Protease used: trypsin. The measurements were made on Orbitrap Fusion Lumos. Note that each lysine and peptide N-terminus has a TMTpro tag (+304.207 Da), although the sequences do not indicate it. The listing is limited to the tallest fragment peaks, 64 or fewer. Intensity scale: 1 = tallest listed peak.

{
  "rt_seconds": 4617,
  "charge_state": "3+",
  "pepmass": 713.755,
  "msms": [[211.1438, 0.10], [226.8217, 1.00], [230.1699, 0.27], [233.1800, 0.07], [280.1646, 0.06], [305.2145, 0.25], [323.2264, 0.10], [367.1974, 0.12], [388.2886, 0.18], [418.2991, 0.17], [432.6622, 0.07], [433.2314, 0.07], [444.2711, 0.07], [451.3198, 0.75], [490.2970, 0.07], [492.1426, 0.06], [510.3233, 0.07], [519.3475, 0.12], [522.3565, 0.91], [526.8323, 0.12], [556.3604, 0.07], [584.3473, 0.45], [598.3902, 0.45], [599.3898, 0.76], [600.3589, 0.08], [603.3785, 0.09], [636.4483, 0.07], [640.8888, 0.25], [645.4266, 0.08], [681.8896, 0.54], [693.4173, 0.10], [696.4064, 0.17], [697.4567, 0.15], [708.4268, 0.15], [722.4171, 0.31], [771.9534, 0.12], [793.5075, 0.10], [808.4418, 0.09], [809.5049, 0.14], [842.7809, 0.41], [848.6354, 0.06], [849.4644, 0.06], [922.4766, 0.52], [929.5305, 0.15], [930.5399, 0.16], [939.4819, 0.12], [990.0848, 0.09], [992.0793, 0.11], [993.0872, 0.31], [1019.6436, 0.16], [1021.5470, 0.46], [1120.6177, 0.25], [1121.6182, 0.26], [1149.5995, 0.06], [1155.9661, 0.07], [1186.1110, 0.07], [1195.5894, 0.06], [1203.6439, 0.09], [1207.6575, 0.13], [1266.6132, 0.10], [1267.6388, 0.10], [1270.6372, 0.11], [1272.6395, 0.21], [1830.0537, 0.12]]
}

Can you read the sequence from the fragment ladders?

Since the precursor at m/z 713.755 has charge 3+, its neutral mass is 2138.243 Da.

Reading from the C-terminal end, the y series starts at water plus a proton (19.018):
y1 451.3198: +432.3020 = K(+304.21)
y2 522.3565: +71.0367 = A
y? 809.5049: +287.1484 = a gap consistent with M + R
y? 1019.6436: +210.1387 = a gap consistent with L/I + P
Taking the last y ion from MH+ leaves 1119.61 = an unresolved gap

We read the b series from the N-terminus, starting from a proton (1.007):
b1 418.2991: +417.2918 = L/I with the terminal +304.21
b2 519.3475: +101.0484 = T
b4 693.4173: +174.0698 = tentatively S + S
b5 808.4418: +115.0245 = D
b? 922.4766: +114.0348 = tentatively N, or G + G
b? 1021.5470: +99.0704 = V
b? 1120.6177: +99.0707 = V

These steps get as far as LT[gap 174.0698]D[gap 114.0348]VV[gap 210.1387][gap 287.1484]AK, leaving the gaps open. L stands for leucine or isoleucine, which have the same mass.

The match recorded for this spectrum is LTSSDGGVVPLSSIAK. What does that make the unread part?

SS weighs 174.064, for the gap of 174.0698.
GG weighs 114.043, for the gap of 114.0348.
PL weighs 210.137, for the gap of 210.1387.
SSI weighs 287.148, for the gap of 287.1484.
Total: 2138.244 Da calculated, 2138.243 Da from the precursor.

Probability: 99%
Annotated peaks: 522.3565 -> y2, 451.3198 -> y1, 922.4766 -> b7, 1021.5470 -> b8, 1121.6182 -> b9 isotope, 305.2145 -> tag ion, 1120.6177 -> b9, 418.2991 -> b1, 1019.6436 -> y7, 809.5049 -> y5, 519.3475 -> b2, 693.4173 -> b4, 808.4418 -> b5, 510.3233 -> y7++